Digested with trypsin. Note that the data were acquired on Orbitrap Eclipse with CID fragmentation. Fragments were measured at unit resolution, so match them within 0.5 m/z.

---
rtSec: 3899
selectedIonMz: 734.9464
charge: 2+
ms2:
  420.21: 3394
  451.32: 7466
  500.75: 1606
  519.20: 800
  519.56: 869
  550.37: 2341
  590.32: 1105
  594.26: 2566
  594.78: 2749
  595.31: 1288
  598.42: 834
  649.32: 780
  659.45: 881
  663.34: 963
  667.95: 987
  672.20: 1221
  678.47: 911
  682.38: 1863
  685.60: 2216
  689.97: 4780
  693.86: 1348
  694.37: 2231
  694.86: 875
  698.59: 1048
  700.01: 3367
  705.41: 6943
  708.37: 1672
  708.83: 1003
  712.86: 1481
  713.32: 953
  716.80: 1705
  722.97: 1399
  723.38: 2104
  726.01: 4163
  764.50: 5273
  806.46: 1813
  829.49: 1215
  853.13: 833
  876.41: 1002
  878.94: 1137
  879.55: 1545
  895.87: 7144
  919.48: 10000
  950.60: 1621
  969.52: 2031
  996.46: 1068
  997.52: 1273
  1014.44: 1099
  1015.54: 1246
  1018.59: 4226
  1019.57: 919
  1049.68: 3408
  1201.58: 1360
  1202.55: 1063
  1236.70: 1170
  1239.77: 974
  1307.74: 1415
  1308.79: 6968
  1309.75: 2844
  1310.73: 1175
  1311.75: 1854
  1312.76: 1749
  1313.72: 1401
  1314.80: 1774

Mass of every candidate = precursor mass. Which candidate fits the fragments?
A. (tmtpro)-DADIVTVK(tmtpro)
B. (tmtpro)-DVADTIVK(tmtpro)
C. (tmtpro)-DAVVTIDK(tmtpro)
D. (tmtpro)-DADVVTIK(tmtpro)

B, which is (tmtpro)-DVADTIVK(tmtpro). Matched ions (b and y): 6 for A, 14 for B, 6 for C and 6 for D.

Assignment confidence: high
Marked peaks: 451.32 = y1, 550.37 = y2, 663.34 = y3, 764.50 = y4, 879.55 = y5, 950.60 = y6, 1049.68 = y7, 420.21 = b1, 519.20 = b2, 590.32 = b3, 705.41 = b4, 806.46 = b5, 919.48 = b6, 1018.59 = b7, 726.01 = precursor-H2O^2+, 1019.57 = b7 iso1